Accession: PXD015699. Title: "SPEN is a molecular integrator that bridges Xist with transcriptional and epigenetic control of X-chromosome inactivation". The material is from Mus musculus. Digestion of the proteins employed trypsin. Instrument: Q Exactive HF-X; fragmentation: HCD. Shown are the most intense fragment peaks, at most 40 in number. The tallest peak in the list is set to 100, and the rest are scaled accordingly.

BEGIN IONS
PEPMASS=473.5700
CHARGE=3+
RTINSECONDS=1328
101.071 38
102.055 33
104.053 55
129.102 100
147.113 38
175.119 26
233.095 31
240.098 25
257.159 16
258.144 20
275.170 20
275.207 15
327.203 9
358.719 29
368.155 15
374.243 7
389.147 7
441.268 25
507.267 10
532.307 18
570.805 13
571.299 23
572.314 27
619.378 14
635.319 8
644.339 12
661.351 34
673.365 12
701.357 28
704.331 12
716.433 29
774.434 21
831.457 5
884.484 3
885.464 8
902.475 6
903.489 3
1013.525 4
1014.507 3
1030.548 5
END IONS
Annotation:
m/z 147.113: y1+ +K
m/z 275.207: y2+ +K
m/z 532.307: y4+ +EQ
m/z 661.351: y5+ +E
m/z 774.434: y6+ +L
m/z 1030.548: y8+ +QQ
m/z 644.339: y10++ +EQ
m/z 389.147: b3+ +MEQ
m/z 129.102: y1-H2O+
m/z 258.144: y4-NH3++
m/z 884.484: y7-H2O+
m/z 885.464: y7-NH3+
m/z 1013.525: y8-NH3+
m/z 507.267: y8-NH3++
m/z 570.805: y9-H2O++
m/z 571.299: y9-NH3++
m/z 635.319: y10-H2O++
m/z 233.095: a2+
m/z 257.159: internal-QK
m/z 101.071: Q immonium
m/z 102.055: E immonium
m/z 104.053: M immonium
What it could be:
#1 MEQQQLEEQKK 0.99
PTMs: none
Formula: C58H99N17O22S
Calculated monoisotopic mass: 1417.6871 Da
Precursor error: +0.7 ppm
Cleavages seen: 7 of 10
Protein: Lymphocyte-specific helicase (Hells, Q60848)
Species: Mus musculus
Observed mass: 1417.688 Da
Stretches of unproven order: E2-Q3, E8-Q9
Apparently also in the isolation window: RTIGSGEPGVSTKK, charge 3, m/z 472.93; its peaks: b6+ 572.314, y6+ 619.378, b7+ 701.357, y7+ 716.433